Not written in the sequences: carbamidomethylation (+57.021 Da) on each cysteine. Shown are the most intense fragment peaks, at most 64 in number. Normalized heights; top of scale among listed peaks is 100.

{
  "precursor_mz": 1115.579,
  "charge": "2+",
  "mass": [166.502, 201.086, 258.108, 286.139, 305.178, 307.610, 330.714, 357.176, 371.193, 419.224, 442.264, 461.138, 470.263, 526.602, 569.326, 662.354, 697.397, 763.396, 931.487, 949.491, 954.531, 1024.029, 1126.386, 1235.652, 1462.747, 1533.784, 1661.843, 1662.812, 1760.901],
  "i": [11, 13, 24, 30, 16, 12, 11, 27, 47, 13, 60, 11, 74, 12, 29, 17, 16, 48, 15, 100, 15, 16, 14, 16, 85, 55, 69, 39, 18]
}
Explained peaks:
y3 305.178
y4 419.224
y7 662.354
y8 763.396
y10 949.491
y15 1462.747
y16 1533.784
y17 1661.843
y18 1760.901
b3 286.139
b4 357.176
b5 470.263
b6 569.326
b7 697.397
y10-H2O 931.487
a5 442.264
int. EA 201.086
int. GEA 258.108
int. GEAL 371.193
Suggested sequence: VGEALVQADIDAVSVTGSVNTGK 0.99
PTMs: none
Elemental formula: C94H160N26O36
Explained intensity: 83%
Backbone bonds with an ion: 11 of 22
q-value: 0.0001
Organism: Nitrososphaera viennensis
Precursor neutral mass: 2229.143 Da

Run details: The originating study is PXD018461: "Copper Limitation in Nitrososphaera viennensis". Organism(s): Nitrososphaera viennensis EN76. The study examines how the soil ammonia-oxidizing archaeon Nitrososphaera viennensis responds to copper limitation induced by the chelator TETA. Transcriptomics compared copper-limited and copper-replete cultures. Proteomics covered only two copper-limited cultures harvested on day 13, with no control proteomes. Sample conditions: strain: EN76; material: cells; treatment: copper limitation (TETA chelator); time: 13 days; extract: TRIzol protein extract. The digest was prepared with trypsin. Spectrometer: Q Exactive Plus. Charge deconvolution was applied to those fragments whose charge was readable.